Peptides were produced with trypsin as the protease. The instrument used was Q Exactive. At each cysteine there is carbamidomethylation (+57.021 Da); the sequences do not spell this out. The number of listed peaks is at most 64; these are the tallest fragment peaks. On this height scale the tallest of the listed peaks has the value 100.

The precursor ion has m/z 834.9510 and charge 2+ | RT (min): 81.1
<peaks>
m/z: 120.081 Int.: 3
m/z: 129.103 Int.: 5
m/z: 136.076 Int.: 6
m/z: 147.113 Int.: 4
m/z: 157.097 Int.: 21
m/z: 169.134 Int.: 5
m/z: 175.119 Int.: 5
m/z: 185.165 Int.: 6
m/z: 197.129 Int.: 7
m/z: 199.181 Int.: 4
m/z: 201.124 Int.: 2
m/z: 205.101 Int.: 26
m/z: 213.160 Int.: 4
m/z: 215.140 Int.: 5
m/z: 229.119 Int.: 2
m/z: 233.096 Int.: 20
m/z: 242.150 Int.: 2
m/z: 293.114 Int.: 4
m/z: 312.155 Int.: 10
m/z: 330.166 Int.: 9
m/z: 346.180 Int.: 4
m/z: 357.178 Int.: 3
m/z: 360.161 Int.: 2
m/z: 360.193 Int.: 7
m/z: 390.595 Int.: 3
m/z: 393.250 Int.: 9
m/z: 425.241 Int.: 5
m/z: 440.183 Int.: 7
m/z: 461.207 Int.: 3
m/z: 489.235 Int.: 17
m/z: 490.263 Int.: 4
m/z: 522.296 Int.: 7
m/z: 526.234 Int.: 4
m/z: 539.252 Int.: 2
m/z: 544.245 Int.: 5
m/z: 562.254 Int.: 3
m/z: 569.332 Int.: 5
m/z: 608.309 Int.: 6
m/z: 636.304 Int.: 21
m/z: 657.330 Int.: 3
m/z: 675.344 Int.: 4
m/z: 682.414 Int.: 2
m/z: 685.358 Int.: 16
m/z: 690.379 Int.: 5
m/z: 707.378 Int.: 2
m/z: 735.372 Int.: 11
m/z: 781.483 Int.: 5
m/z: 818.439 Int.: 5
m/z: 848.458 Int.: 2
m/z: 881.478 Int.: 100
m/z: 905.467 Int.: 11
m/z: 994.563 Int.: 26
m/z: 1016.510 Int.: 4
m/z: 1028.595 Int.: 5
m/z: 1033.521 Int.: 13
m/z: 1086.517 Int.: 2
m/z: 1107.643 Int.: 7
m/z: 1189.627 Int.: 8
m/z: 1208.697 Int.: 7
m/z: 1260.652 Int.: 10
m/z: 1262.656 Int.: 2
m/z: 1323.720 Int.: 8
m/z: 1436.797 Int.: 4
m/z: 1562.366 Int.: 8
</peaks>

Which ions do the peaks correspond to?
y1 +K 147.113, y3 +FV 393.250, y4 +E 522.296, y5 +Y 685.358, y7 +PV 881.478, y8 +I 994.563, y9 +L 1107.643, y10 +T 1208.697, y11 +D 1323.720, y12 +L 1436.797, b2 +TM 233.096, b3 +L 346.180, b4 +D 461.207, b5 +T 562.254, b6 +L 675.344, y1-H2O 129.103, b5-H2O 544.245, b6-H2O 657.330, a2 205.101, int. PV-CO 169.134, int. PV 197.129, int. LD-CO 201.124, int. TL 215.140, int. LD 229.119, int. YE 293.114, int. LDT-H2O 312.155, int. LDT 330.166, int. MLD 360.161, int. PVY 360.193, int. YEF 440.183, int. PVYE 489.235, int. VYEF 539.252, int. PVYEF 636.304, int. PVYEFV 735.372, immonium F 120.081, immonium Y 136.076

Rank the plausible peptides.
{"TMLDTLIPVYEFVK": "99%"}
Probable co-eluting peptide: VLDGAILVLCSVAGVQSQSITVDR (3+, m/z 834.12): y1 175.119, b2 213.160, y4 490.263, b6 569.332, b7 682.414, y6 690.379, b8 781.483, y7 818.439, y8 905.467, y11 1189.627, y12 1260.652